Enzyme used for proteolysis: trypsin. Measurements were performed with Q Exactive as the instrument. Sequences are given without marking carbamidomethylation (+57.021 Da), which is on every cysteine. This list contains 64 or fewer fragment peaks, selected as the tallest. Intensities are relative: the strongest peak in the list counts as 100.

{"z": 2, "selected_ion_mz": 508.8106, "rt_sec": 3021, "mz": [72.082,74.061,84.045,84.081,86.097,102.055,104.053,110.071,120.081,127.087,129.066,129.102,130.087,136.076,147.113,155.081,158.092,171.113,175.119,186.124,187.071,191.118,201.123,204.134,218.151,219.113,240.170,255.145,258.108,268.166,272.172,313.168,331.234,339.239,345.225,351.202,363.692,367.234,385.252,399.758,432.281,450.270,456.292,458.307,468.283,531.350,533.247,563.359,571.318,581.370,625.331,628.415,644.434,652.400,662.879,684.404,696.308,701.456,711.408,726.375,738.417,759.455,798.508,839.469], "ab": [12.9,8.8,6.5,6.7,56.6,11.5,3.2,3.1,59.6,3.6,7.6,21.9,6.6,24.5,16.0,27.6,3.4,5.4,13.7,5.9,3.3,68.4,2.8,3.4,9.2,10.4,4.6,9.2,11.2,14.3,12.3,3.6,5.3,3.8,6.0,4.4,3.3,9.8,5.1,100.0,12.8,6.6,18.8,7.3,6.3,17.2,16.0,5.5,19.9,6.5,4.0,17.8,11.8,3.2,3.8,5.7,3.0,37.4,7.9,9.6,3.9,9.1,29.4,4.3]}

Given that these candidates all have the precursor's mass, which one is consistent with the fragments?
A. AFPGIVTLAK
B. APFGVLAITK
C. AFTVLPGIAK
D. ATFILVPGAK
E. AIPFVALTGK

Option: A; peptide: AFPGIVTLAK. The counts of b and y ions that match are 10 for A, 4 for B, 6 for C, 2 for D and 2 for E.

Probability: 99%
Assignments: {"72.082": "imm(V)", "74.061": "imm(T)", "84.081": "imm(K-NH3)", "86.097": "imm(L/I)", "120.081": "imm(F)", "127.087": "internal PG-CO", "129.102": "y1-H2O", "130.087": "y1-NH3", "147.113": "y1", "155.081": "internal PG", "171.113": "internal GI", "191.118": "a2", "201.123": "y2-NH3", "218.151": "y2", "219.113": "b2", "268.166": "internal PGI", "331.234": "y3", "367.234": "internal PGIV", "399.758": "y8 2+", "432.281": "y4", "468.283": "internal PGIVT", "531.350": "y5", "581.370": "internal PGIVTL", "644.434": "y6", "701.456": "y7", "798.508": "y8"}